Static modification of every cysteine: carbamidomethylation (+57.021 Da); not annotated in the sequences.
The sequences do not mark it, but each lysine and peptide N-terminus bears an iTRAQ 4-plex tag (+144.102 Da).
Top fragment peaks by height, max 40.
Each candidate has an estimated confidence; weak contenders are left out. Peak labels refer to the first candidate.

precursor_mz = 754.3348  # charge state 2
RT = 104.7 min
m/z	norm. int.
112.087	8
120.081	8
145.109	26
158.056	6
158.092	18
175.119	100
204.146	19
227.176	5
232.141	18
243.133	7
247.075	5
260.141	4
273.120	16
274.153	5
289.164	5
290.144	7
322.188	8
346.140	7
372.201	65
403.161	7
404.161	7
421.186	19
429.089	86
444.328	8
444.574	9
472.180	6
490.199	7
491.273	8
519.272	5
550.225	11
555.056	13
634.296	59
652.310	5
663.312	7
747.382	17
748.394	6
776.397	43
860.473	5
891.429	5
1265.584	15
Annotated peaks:
- y1, 175.119
- b3-H3PO4, 372.201
- b5-H3PO4, 634.296
- y6, 776.397
- tag ion, 145.109
- y3, 421.186
- a1, 204.146
- b1, 232.141
- y1-NH3, 158.092
- b6-H3PO4, 747.382
- y2-NH3, 273.120
- y4, 550.225
- imm. R-NH3, 112.087
- imm. F, 120.081
- y3-NH3, 404.161
- internal LE, 243.133
- y5, 663.312
- y2, 290.144
- b6-H3PO4+i, 748.394
- b4-H3PO4, 519.272
- internal LL, 227.176
- y7, 891.429
- internal MD, 247.075
- b2, 289.164
Top hit: SGT(+79.97)FDLLEMDR 99%
Mods: phosphorylation on T3
Monoisotopic mass: 1506.6547 Da
Intensity explained: 71%
Cleavages seen: 9 of 10
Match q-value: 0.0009
Protein: 4'-phosphopantetheine phosphatase (PANK4, Q9NVE7)
Location: 404-414
Observed mass: 1506.655 Da
Order taken from the database: T3-F4

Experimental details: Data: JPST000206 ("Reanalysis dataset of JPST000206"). organism=Homo sapiens. Experimental condition: strain: HCT116; material: cells; extract: IMAC phosphopeptide enrichment; itraq mix: metastatic clone (116, 117) and non-metastatic parent clone (114, 115). The proteins had been digested by trypsin. Acquisition instrument: LTQ Orbitrap Velos.